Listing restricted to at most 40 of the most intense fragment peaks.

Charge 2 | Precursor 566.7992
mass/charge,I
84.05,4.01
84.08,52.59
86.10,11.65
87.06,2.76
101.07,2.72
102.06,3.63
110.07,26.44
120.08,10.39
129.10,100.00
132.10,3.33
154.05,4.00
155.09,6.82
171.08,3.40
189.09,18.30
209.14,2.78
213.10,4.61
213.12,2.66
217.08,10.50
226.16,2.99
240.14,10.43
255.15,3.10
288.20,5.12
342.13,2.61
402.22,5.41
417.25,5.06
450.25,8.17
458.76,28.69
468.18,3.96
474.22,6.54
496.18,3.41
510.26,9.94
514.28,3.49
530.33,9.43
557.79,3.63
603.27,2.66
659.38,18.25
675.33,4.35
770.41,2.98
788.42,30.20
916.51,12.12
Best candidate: SEKEEIERL (99%)
Chemical formula: C47H81N13O19 | Theoretical neutral mass: 1131.5772 Da | Matched intensity: 53% | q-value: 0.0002 | Taxon: Homo sapiens | Measured neutral mass: 1131.584 Da
Labelled peaks: 84.05 is immonium E-H2O, 84.08 is immonium K-NH3, 86.10 is immonium L/I, 102.06 is immonium E, 132.10 is y1, 189.09 is a2, 217.08 is b2, 288.20 is y2, 417.25 is y3, 450.25 is y7-NH3²⁺, 458.76 is y7²⁺, 474.22 is b4, 514.28 is y8-H2O²⁺, 530.33 is y4, 557.79 is prec-H2O²⁺, 603.27 is b5, 659.38 is y5, 770.41 is y6-H2O, 788.42 is y6, 916.51 is y7

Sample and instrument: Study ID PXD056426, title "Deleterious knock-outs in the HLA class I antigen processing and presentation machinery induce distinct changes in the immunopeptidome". Derived from Homo sapiens. Conditions of this sample: strain: HAP1; material: cultured cells; extract: HLA class I immunopeptides (W6/32 immunoprecipitation). Protease: none. MS/MS on Q Exactive HF, fragmentation by HCD.